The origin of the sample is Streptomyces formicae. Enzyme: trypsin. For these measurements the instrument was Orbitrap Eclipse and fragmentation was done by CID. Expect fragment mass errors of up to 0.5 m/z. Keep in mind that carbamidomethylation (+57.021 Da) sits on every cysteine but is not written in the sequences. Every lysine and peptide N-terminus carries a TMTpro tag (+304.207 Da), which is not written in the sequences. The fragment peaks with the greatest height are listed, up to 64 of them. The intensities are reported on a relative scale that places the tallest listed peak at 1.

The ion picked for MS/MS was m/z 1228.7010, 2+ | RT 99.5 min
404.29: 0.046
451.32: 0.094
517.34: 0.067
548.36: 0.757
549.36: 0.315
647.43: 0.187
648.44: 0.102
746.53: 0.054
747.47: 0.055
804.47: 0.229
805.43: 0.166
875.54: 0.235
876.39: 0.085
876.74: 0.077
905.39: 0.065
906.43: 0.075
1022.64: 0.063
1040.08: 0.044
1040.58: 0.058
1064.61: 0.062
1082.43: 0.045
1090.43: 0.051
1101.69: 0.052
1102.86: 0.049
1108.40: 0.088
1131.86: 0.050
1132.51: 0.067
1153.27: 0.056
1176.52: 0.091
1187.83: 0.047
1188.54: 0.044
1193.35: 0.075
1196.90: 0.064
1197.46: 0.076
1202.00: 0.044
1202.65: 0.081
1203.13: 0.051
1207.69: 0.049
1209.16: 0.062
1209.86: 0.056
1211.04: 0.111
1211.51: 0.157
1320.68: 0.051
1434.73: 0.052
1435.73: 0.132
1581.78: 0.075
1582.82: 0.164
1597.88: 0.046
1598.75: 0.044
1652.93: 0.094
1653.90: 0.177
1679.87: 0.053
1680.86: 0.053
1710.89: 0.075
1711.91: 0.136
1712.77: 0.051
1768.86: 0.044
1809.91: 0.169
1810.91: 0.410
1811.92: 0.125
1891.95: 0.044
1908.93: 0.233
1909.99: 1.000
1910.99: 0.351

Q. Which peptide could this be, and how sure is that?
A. VLTADAPEFADYLVVPK
Confidence in the match: 99%

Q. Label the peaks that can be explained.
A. y(1) = 451.32, y(2) = 548.36, y(3) = 647.43, y(4) = 746.53, y(6) = 1022.64, y(11) = 1581.78, y(12) = 1652.93, b(1) = 404.29, b(2) = 517.34, b(5) = 804.47, b(6) = 875.54, b(8) = 1101.69, b(11) = 1434.73, b(12) = 1597.88, b(13) = 1710.89, b(14) = 1809.91, b(15) = 1908.93, b(15)-NH3 = 1891.95, y(2) isotope = 549.36, y(3) isotope = 648.44, b(6) isotope = 876.39, b(12) isotope = 1598.75

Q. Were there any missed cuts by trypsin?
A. No.